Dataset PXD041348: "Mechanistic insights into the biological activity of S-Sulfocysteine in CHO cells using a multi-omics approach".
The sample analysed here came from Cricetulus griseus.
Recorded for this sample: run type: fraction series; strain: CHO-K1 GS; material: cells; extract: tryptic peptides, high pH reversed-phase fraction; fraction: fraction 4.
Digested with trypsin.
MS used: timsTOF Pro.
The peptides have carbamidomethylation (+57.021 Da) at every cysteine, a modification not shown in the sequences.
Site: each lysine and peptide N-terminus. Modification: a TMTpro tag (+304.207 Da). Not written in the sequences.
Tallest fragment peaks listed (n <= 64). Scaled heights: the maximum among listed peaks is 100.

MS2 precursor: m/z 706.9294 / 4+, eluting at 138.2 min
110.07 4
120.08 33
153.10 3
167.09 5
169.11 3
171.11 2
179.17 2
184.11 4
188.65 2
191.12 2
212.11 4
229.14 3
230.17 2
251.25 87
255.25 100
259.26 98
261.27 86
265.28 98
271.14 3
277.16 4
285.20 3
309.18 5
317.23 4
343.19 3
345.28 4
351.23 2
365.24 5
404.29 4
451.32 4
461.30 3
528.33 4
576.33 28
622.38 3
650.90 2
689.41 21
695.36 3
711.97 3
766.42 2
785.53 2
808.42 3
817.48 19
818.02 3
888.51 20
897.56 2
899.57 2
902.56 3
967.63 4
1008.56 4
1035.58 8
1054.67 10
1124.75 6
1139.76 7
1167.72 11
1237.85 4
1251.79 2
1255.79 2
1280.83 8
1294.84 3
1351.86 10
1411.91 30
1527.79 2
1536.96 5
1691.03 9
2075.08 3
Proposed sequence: VGDLQAFVGPNAGGIAGLKK
Confidence in the match: confident, 99%
Competing matches: none in contention
Mods: only the fixed ones | Molecular formula: C110[13C]21H217N27[15N]6O34 | Calculated mass: 2823.6792 Da | Precursor error: +3.3 ppm | Cleavages seen: 13 of 19 | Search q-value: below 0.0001 | Order not shown by the fragments: G9-P10, A12-G14, A16-K19
Fragment matches: 451.32 [y1], 1124.75 [y5], 1237.85 [y6], 711.97 [y9++], 1536.96 [y10], 1691.03 [y12], 404.29 [b1], 461.30 [b2], 576.33 [b3], 689.41 [b4], 817.48 [b5], 888.51 [b6], 1035.58 [b7], 120.08 [Imm-F]